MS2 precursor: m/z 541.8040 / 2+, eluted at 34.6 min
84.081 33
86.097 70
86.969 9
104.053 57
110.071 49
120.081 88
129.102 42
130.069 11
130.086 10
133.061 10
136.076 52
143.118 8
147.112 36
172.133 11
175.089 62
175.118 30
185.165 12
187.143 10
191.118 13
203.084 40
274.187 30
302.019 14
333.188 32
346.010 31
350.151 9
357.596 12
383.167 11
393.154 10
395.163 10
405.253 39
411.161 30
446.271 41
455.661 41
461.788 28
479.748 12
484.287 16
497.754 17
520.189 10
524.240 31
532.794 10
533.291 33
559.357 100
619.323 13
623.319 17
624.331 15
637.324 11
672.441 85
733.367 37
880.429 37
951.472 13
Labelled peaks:
175.118,y1
333.188,y3
446.271,y4
559.357,y5
672.441,y6
405.253,y7 2+
484.287,y9 2+
411.161,b4
524.240,b5
637.324,b6
393.154,b4-H2O
619.323,b6-H2O
383.167,a4
532.794,precursor-H2O 2+
533.291,precursor-NH3 2+
86.097,imm(L/I)
110.071,imm(H)
Best match: N[Deamidated]GTHLLITGR, almost certain, 99%
Monoisotopic mass: 1081.5880 Da
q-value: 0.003
Residues the ladder does not order: G2-T3, T8-G9

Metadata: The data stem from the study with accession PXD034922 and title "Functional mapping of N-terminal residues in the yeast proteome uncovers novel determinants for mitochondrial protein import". Sample from Saccharomyces cerevisiae. Sample details: strain: BY4741; material: cells; genotype: NAT3-protein A tagged; treatment: bait Nat3p (NatB); extract: IgG affinity purification of translating ribosomes (sel-TRAP). Proteolytic enzyme: trypsin. Instrument: Q Exactive, HCD.